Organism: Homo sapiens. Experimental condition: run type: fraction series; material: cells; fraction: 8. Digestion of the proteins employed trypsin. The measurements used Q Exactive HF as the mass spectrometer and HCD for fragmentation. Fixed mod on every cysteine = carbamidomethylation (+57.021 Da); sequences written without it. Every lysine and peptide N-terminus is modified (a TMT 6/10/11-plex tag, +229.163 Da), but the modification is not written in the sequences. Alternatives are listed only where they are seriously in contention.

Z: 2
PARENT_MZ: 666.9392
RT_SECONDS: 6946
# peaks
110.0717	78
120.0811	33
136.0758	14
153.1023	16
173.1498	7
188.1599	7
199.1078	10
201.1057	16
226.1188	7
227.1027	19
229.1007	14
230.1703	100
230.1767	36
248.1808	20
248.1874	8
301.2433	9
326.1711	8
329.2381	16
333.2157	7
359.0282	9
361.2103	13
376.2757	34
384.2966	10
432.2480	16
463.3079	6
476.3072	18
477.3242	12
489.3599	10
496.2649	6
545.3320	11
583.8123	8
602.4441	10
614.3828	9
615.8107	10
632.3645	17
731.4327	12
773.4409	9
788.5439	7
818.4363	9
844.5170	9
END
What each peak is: 230.17 -> tag ion; 333.22 -> a1; 361.21 -> b1; 376.28 -> y1; 432.25 -> b2; 489.36 -> y2; 545.33 -> b3; 602.44 -> y3; 632.36 -> b4; 731.43 -> b5; 788.54 -> y5; 844.52 -> b6
Best hit: MALSVLLK
Probability: 99%
Formula: C56[13C]8H115N11[15N]2O14S | Theoretical neutral mass: 1331.8616 Da | Measured neutral mass: 1331.864 Da